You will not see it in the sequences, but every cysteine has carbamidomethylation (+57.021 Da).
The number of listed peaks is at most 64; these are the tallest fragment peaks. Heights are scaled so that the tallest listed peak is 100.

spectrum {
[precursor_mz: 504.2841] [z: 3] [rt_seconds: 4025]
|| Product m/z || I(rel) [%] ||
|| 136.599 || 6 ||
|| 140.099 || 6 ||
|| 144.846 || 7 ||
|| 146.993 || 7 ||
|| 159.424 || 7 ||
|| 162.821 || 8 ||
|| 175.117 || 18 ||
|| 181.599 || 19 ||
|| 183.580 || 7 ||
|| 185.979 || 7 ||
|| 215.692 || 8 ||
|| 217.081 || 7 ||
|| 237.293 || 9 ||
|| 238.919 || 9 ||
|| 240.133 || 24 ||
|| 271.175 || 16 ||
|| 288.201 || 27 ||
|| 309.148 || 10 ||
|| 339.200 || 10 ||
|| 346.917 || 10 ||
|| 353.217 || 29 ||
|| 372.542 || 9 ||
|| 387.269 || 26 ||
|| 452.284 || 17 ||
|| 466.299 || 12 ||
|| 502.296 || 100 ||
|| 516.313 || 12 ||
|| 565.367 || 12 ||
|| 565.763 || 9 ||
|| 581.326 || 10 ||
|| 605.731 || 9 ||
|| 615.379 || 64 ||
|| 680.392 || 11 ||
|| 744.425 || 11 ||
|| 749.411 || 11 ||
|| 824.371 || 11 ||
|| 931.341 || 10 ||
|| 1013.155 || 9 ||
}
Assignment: VPAALIDSEIDVLR
Confidence: very strong, 99%
Molecular formula: C67H115N17O22
Theoretical neutral mass: 1509.8403 Da
Measured neutral mass: 1509.830 Da
Termini: one end was not made by the enzyme
Order not fixed by the main ion series: V1-A4
Identified fragments:
175.117  y1
217.081  internal SE
240.133  internal PAA
271.175  y2-NH3
288.201  y2
339.200  b4
353.217  internal PAAL
387.269  y3
452.284  b5
466.299  internal PAALI
502.296  y4
565.367  b6
581.326  internal PAALID
615.379  y5
680.392  b7
744.425  y6
749.411  b8-H2O

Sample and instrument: Proteins were subjected to digestion with trypsin. Instrument = Orbitrap Fusion Lumos; fragmentation = HCD.